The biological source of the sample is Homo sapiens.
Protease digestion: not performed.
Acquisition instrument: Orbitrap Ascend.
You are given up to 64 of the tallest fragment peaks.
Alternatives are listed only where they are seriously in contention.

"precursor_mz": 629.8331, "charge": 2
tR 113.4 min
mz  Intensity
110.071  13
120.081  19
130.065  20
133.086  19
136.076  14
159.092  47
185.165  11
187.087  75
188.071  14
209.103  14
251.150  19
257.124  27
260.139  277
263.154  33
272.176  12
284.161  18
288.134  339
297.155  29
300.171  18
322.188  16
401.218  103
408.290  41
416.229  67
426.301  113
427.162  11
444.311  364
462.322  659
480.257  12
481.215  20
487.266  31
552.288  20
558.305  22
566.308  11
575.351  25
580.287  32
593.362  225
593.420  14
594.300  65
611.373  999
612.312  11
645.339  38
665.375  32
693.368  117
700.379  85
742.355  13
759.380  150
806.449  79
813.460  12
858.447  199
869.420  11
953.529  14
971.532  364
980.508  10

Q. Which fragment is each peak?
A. 416.229 -> y3 +HLF | 487.266 -> y4 +A | 558.305 -> y5 +A | 645.339 -> y6 +S | 759.380 -> y7 +N | 858.447 -> y8 +V | 971.532 -> y9 +L | 288.134 -> b2 +TW | 401.218 -> b3 +L | 742.355 -> y7-NH3 | 953.529 -> y9-H2O | 260.139 -> a2 | 322.188 -> int(AHL) | 110.071 -> H immonium | 120.081 -> F immonium | 159.092 -> W immonium

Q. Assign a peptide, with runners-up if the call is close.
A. TWLVNSAAHLF
Confidence: 99%